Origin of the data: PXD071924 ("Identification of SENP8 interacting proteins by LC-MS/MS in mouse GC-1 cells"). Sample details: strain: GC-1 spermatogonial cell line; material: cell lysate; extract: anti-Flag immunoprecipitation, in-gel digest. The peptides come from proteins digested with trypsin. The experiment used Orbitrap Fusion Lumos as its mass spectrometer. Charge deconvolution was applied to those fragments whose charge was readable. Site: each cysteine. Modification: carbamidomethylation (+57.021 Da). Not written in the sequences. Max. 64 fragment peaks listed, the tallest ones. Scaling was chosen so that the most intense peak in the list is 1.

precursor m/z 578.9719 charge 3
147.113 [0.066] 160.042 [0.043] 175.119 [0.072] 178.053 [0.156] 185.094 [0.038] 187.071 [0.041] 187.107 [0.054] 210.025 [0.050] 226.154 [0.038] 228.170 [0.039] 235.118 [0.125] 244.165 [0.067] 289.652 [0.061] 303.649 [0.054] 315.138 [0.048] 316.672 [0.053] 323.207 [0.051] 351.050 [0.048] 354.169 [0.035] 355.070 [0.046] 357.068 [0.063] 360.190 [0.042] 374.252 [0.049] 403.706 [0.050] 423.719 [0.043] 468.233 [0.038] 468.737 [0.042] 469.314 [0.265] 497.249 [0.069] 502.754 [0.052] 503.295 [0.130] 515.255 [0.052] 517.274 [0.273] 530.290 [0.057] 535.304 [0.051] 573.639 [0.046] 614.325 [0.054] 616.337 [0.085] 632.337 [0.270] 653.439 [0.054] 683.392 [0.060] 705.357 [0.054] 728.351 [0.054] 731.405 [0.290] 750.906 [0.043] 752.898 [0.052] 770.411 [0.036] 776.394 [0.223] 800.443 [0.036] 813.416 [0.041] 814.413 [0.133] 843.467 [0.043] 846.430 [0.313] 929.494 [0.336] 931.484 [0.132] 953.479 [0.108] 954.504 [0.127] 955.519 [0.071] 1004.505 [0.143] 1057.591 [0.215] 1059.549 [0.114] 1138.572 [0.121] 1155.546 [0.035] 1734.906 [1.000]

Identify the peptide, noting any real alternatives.
FSNKVEAIDVEEAKR (99%)

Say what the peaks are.
1734.906: parent, 846.430: y7, 731.405: y6, 632.337: y5, 776.394: b7, 1004.505: b9, 503.295: y4, 175.119: y1, 614.325: y5-H2O, 705.357: b6, 316.672: y5 2+, 502.754: b9 2+, 374.252: y3, 750.906: y13 2+, 423.719: y7 2+

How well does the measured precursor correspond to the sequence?
Computed m/z 578.9722, giving -0.5 ppm error.

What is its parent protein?
DNA replication licensing factor MCM4 (Mcm4, P49717), residues 748 to 762.